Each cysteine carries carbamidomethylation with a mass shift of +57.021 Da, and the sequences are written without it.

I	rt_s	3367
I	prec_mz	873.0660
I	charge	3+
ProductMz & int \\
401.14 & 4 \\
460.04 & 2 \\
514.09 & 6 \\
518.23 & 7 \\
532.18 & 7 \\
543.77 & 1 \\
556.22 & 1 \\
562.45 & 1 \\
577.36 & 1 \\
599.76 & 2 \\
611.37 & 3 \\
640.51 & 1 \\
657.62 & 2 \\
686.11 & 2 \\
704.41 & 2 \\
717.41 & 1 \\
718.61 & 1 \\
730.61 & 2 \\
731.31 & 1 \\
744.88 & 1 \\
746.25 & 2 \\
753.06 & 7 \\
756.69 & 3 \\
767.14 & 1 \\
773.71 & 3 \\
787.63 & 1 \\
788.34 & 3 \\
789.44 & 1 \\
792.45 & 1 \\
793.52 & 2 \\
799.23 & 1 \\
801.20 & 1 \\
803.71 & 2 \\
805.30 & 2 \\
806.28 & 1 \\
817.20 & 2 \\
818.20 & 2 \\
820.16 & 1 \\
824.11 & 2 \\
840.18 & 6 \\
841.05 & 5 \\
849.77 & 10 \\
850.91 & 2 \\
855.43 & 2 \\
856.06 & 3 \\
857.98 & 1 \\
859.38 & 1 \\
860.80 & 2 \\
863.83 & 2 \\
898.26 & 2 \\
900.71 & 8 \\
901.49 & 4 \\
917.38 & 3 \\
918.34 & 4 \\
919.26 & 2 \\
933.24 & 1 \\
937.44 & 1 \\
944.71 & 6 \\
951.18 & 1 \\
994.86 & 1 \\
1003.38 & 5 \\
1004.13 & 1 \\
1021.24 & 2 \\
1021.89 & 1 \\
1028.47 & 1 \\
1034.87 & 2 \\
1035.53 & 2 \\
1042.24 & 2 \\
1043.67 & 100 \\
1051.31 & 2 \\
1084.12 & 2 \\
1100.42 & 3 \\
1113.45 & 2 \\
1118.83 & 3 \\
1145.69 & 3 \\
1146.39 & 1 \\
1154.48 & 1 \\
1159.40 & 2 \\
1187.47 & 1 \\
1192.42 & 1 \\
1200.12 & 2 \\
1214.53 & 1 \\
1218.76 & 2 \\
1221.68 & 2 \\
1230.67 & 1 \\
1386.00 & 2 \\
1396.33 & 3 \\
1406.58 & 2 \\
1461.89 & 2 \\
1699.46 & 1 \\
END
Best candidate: SMSLIPTSPQAPGEWPS(ph)PEELGAR
How sure: fairly confident, 90%
Modifications: phosphorylation on S17
Chemical formula: C111H174N29O40PS
Calculated monoisotopic mass: 2616.1931 Da
Explained intensity: 46%
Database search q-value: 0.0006
From protein: Protein Smaug homolog 2 (Samd4b, Q80XS6)
Taxon: Mus musculus
Order taken from the database: S1-I5, P6-T7, S8-Q10, P12-E14, P16-R24
Peak annotations:
1043.67: y19++
532.18: b5+
753.06: y13++
518.23: y9++
944.71: y17++
401.14: b4-H2O+
788.34: y14++
730.61: b7+
1221.68: y10+
1113.45: b11+
803.71: y15-H3PO4++

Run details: The sample under study is from Mus musculus. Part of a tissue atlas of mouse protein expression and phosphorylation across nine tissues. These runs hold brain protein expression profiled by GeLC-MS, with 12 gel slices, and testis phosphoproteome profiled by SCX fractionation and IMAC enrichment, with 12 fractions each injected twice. The sample: run type: fraction series; material: testis; extract: phosphopeptides, SCX-IMAC enrichment; fraction: 3. Proteolytic enzyme: trypsin. MS instrument: LTQ Orbitrap | fragmentation: CID. MS2 resolution: low (0.5 m/z tolerance).